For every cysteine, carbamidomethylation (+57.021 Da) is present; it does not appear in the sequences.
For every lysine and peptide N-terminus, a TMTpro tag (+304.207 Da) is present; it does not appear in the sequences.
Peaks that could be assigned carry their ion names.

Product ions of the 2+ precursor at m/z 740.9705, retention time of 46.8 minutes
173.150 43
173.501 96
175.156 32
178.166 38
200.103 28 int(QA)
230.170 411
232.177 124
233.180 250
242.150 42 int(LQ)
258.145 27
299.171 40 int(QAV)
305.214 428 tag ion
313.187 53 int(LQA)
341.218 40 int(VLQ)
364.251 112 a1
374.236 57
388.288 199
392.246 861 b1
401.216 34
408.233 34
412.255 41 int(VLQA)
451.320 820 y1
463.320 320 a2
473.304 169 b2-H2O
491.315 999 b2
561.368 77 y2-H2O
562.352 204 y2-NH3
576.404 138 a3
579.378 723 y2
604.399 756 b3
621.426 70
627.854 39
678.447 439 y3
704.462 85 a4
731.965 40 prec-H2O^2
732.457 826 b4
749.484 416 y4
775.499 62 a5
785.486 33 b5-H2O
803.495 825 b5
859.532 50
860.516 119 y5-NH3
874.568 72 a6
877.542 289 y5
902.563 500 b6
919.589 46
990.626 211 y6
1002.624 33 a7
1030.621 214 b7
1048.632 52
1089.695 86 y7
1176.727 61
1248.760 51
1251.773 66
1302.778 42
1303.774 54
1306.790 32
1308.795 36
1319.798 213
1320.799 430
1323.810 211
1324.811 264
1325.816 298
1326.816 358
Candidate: SVLQAVQK
Confidence: uncertain, 50%
Other candidates: SVIQAVQK, uncertain, 50%
I/L variants: identical fragment masses.
Neutral mass: 1479.926 Da

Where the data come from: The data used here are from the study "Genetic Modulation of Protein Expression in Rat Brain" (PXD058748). Derived from Rattus norvegicus. Experimental condition: material: whole brain. Digest: trypsin. Setup: Orbitrap Fusion, HCD.